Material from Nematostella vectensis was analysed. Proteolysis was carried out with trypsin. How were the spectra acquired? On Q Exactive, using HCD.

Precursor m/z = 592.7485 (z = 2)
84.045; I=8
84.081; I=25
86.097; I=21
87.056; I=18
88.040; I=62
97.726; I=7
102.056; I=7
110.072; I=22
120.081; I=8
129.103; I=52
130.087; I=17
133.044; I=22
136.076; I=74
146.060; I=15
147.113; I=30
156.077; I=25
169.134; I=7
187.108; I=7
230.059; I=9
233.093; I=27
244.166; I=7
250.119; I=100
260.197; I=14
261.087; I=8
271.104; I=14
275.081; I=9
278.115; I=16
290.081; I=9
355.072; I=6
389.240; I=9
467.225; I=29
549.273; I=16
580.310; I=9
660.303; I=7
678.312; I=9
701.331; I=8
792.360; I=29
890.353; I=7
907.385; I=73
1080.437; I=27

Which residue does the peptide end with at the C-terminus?
It is lysine (K).

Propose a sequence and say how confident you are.
NYDNEC[Carbamidomethyl]ELK
Posterior probability: 90%

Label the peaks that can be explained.
E-H2O immonium = 84.045 | K-NH3 immonium = 84.081 | L/I immonium = 86.097 | a1 = 87.056 | D immonium = 88.040 | E immonium = 102.056 | y1-H2O = 129.103 | y1-NH3 = 130.087 | C(cam) immonium = 133.044 | Y immonium = 136.076 | y1 = 147.113 | a2 = 250.119 | y2 = 260.197 | b2-NH3 = 261.087 | b2 = 278.115 | int EC[Carbamidomethyl] = 290.081 | y3 = 389.240 | y4 = 549.273 | y5-H2O = 660.303 | y5 = 678.312 | y6 = 792.360 | y7-NH3 = 890.353 | y7 = 907.385

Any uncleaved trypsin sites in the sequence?
Count: 0.

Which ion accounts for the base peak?
m/z 250.119 is labelled a2, which refers to the first 2 residues (NY), charge 1+, minus CO.

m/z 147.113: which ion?
m/z 147.113 = y1; the last residue (K), charge 1+.

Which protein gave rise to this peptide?
Kazal-like domain-containing protein (NEMVEDRAFT_v1g107451, A7S7C6), residues 61 to 69 (other genes whose proteins hold it: 3).